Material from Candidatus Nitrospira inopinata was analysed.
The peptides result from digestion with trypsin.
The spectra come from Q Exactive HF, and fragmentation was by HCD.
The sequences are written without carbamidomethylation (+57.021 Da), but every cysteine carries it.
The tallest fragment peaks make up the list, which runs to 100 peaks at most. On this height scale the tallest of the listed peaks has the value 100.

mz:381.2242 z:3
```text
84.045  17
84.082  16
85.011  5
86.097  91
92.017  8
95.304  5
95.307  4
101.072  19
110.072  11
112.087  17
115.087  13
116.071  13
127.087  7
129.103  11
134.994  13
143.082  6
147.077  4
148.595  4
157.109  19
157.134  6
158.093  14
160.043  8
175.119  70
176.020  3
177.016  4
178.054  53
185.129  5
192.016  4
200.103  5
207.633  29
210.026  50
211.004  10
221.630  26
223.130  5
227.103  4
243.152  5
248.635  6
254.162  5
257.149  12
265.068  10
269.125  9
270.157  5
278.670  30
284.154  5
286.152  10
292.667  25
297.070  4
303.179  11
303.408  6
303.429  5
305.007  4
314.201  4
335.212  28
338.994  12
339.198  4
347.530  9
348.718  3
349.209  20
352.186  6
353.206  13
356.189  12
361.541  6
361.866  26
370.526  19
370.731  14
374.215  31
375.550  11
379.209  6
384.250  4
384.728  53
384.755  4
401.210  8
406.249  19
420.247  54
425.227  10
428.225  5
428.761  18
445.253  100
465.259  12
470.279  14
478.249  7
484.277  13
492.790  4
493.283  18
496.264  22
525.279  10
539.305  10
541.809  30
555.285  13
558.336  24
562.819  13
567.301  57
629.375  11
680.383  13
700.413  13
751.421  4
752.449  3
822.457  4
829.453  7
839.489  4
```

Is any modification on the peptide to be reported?
No, none to report.

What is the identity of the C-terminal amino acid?
Arginine, written R.

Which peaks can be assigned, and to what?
[(175.119, "y1"), (303.179, "y2"), (374.215, "y3"), (445.253, "y4"), (223.130, "y4(2+)"), (558.336, "y5"), (629.375, "y6"), (700.413, "y7"), (829.453, "y8"), (493.283, "y9(2+)"), (157.109, "b2(2+)"), (221.630, "b3(2+)"), (257.149, "b4(2+)"), (292.667, "b5(2+)"), (349.209, "b6(2+)"), (384.728, "b7(2+)"), (839.489, "b8"), (420.247, "b8(2+)"), (484.277, "b9(2+)"), (158.093, "y1-17"), (286.152, "y2-17"), (428.225, "y4-17"), (148.595, "b2-17(2+)"), (425.227, "b3-17"), (496.264, "b4-17"), (248.635, "b4-17(2+)"), (567.301, "b5-17"), (284.154, "b5-17(2+)"), (680.383, "b6-17"), (751.421, "b7-17"), (822.457, "b8-17"), (375.550, "precursor-17(3+)"), (115.087, "int. AA-28"), (143.082, "int. AA"), (157.134, "int. AI-28"), (185.129, "int. AI"), (200.103, "int. AQ"), (84.045, "immonium E-18"), (86.097, "immonium L/I"), (101.072, "immonium Q"), (112.087, "immonium R-17")]

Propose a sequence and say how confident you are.
RREAAIAAQR
Confidence: secure, 99%

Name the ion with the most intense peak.
m/z 445.253 is y4: the last 4 residues (AAQR), charge 1+.

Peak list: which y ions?
y1, y2, y3, y4, y5, y6, y7, y8 and y9.

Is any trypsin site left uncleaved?
The count is 2, after R1 and R2.